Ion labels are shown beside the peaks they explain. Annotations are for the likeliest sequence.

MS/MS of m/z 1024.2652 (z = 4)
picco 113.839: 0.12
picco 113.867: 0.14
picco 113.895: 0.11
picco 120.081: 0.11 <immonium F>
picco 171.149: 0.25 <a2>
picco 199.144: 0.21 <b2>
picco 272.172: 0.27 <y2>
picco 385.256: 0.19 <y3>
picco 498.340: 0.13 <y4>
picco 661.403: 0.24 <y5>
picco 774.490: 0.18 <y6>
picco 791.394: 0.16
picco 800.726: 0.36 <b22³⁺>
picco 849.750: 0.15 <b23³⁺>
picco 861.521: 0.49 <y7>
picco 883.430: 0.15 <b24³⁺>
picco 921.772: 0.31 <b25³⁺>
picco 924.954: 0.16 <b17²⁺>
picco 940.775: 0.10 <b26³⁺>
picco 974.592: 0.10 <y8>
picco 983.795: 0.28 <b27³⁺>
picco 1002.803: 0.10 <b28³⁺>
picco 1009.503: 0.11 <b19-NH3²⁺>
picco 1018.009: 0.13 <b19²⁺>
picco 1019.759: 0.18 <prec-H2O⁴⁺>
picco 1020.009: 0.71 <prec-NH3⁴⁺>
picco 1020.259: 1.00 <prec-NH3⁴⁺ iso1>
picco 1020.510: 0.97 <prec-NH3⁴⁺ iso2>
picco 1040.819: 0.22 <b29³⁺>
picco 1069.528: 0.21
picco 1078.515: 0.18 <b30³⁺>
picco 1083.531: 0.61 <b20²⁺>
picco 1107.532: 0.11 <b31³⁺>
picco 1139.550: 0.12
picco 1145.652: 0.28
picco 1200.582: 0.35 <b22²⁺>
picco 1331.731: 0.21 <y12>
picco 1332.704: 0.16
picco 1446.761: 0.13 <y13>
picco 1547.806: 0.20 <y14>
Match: VVLDTDNARFGGFGRQDVSMPHFTDGEGNLSLYLLPR
Confidence: 0.99
PTMs: none
Elemental formula: C181H277N51O56S
Intensity explained: 87%
Bonds covered: 18 of 36
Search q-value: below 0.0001
Species: Akkermansia muciniphila

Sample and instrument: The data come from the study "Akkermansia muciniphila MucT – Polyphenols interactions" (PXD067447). The sample originates from Akkermansia muciniphila ATCC BAA-835. Recorded for this sample: strain: MucT (ATCC BAA-835); material: cells; medium: basal medium; treatment: vehicle control; time: 21 h. The proteins underwent trypsin digestion. How were the spectra acquired? On Orbitrap Exploris 480, using HCD.